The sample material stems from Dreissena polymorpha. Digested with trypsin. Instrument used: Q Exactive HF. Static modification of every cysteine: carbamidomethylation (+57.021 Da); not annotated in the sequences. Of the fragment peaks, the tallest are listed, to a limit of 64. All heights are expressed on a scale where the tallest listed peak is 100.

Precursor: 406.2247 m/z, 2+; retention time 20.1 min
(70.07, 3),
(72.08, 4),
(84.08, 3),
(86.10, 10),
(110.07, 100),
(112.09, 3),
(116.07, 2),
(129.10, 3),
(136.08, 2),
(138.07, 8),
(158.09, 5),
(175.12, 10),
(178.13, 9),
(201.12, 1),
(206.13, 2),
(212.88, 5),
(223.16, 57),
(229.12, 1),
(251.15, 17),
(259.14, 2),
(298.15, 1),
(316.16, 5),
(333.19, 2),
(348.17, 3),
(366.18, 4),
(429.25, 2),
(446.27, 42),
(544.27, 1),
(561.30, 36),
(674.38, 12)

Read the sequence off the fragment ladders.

Precursor: m/z 406.2247; charge: 2+; neutral mass: 810.435 Da.

y fragments, read from the C-terminus, starting with one water and one proton (19.018):
y1 175.12: +156.10 = R
y3 333.19: +158.07 = possibly A + S, or G + T
y4 446.27: +113.08 = L/I
y5 561.30: +115.03 = D
y6 674.38: +113.08 = L/I
End of the y ladder to MH+: 137.06 = H

b fragments, read from the N-terminus, starting with one proton (1.007):
b2 251.15: +250.14 = possibly H + L/I
b3 366.18: +115.03 = D

Combined: HLDL(158.07 Da)R. These steps give only the mass of each gap. L is written for L/I.

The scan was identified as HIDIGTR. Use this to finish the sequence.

Gap 158.07 -> GT (158.069)
Total: 810.435 Da calculated, 810.435 Da from the precursor.

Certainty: confident, 99%
Matched peaks: imm(L/I) at 86.10; imm(H) at 110.07; imm(R-NH3) at 112.09; y1-NH3 at 158.09; y1 at 175.12; int. ID-CO at 201.12; a2 at 223.16; int. ID at 229.12; b2 at 251.15; y2-NH3 at 259.14; y3-NH3 at 316.16; y3 at 333.19; b3-H2O at 348.17; b3 at 366.18; y4-NH3 at 429.25; y4 at 446.27; y5-NH3 at 544.27; y5 at 561.30; y6 at 674.38